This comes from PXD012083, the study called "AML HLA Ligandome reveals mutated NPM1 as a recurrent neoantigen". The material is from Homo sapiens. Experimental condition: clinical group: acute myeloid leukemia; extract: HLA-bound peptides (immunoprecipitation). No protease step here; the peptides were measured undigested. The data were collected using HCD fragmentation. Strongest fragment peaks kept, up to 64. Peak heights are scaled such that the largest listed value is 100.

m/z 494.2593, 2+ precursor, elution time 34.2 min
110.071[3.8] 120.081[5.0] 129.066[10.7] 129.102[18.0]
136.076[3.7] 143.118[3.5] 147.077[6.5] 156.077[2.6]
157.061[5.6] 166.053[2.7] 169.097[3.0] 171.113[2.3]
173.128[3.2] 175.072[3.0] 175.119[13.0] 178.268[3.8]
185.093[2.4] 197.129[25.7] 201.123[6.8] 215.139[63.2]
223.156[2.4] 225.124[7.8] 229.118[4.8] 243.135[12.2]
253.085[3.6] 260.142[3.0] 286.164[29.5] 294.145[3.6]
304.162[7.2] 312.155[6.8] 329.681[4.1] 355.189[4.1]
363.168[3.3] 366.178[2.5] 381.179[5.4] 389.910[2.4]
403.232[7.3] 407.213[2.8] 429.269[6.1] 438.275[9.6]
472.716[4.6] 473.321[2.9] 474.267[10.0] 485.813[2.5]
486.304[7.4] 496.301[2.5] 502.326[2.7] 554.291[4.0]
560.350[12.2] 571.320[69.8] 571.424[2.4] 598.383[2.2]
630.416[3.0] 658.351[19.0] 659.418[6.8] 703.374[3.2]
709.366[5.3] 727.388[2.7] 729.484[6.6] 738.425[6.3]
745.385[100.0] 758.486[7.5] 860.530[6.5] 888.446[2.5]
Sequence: EISSPAVER
P(correct): 99%
Molecular formula: C41H70N12O16
Mass error: +0.8 ppm
Explained intensity: 64%
Cleavages seen: 7 of 8
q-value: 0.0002
Source protein: Zinc phosphodiesterase ELAC protein 2 (ELAC2, Q9BQ52)
Position in protein: 615-623
Residues the ladder does not order: E1-I2
Identified fragments:
143.118	internal AV-CO
147.077	internal SS-CO
157.061	internal SS-H2O
169.097	internal PA
171.113	internal AV
173.128	internal IS-CO
175.072	internal SS
175.119	y1+
185.093	internal SP
201.123	internal IS
215.139	a2+
225.124	b2-H2O+
243.135	b2+
286.164	y5++
304.162	y2+
312.155	b3-H2O+
329.681	y6++
403.232	y3+
474.267	y4+
554.291	y5-NH3+
571.320	y5+
658.351	y6+
745.385	y7+
Likely co-fragmented peptide: EVVVSGKLR, charge 2, m/z 493.80; its peaks: b2+ 229.118, y4+ 473.321, y5+ 560.350, y6+ 659.418, y7+ 758.486